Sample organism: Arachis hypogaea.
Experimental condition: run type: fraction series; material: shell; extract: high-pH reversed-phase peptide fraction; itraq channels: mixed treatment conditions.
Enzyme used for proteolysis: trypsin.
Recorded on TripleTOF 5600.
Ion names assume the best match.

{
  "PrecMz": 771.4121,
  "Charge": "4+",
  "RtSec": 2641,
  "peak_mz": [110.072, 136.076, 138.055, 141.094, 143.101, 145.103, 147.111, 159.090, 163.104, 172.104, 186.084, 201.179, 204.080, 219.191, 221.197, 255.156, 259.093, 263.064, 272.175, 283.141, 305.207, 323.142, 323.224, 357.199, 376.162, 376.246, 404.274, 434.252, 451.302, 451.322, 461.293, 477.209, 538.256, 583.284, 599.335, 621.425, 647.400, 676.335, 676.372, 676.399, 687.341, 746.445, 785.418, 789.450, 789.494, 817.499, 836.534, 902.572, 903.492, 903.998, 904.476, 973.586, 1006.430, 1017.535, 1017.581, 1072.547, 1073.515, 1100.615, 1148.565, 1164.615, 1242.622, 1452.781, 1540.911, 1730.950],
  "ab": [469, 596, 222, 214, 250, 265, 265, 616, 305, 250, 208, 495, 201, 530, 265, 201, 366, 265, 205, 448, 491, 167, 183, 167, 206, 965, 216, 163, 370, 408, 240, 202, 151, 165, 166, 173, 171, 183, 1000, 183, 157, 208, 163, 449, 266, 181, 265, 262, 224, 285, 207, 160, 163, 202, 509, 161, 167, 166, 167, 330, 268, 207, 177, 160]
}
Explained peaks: 451.322 -> y1 +K[iTRAQ8plex]; 621.425 -> y3 +GI; 836.534 -> y5 +SQ; 973.586 -> y6 +H; 1452.781 -> y11; 903.492 -> y15^2; 376.246 -> b1 +[iTRAQ8plex]-A; 676.372 -> b3 +WN; 789.450 -> b4 +I; 1017.581 -> b6 +ID; 1164.615 -> b7 +M[Oxidation]; 1100.615 -> b7-CH4SO; 283.141 -> int(PGQ); 110.072 -> Imm-H; 136.076 -> Imm-Y; 159.090 -> Imm-W; 903.998 -> y15^2 iso1
Candidate sequences:
#1 [iTRAQ8plex]-AWNIIDM[Oxidation]IPGQATGAYSHSQGIK[iTRAQ8plex]: very likely
Molecular formula: C123[13C]14H216N36[15N]2O40S
Calculated monoisotopic mass: 3081.6167 Da
Precursor mass error: +0.8 ppm
Bonds covered: 11 of 22